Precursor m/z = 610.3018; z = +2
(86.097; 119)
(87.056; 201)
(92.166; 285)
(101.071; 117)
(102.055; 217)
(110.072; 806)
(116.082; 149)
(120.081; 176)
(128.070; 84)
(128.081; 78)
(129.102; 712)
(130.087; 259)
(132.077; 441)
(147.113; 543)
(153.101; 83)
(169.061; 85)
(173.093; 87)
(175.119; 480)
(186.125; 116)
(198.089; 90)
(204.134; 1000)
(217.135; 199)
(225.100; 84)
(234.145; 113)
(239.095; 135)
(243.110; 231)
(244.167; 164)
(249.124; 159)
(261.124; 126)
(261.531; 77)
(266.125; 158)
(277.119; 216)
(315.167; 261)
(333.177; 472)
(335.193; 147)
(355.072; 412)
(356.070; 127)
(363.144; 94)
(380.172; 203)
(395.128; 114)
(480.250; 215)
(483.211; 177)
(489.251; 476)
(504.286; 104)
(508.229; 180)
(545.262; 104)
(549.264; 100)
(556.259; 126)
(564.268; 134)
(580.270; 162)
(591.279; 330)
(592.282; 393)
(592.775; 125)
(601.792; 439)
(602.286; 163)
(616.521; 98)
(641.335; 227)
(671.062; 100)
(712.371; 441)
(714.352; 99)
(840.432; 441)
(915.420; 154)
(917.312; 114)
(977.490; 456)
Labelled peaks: {"86.097": "immonium L/I", "87.056": "a1", "101.071": "immonium Q", "102.055": "immonium E", "110.072": "immonium H", "175.119": "y1", "225.100": "b2-H2O", "243.110": "b2", "363.144": "b3-NH3", "380.172": "b3", "480.250": "y8-H2O++", "489.251": "y8++", "504.286": "y4", "508.229": "b4", "601.792": "parent-NH3++", "641.335": "y5", "712.371": "y6", "840.432": "y7", "977.490": "y8"}
Proposed peptide: (+57.02)-GQHQAHSLER
Posterior probability: 0.55

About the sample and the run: The biological material was derived from Mus musculus. Digest: trypsin. Mass spectrometer Q Exactive, fragmentation HCD.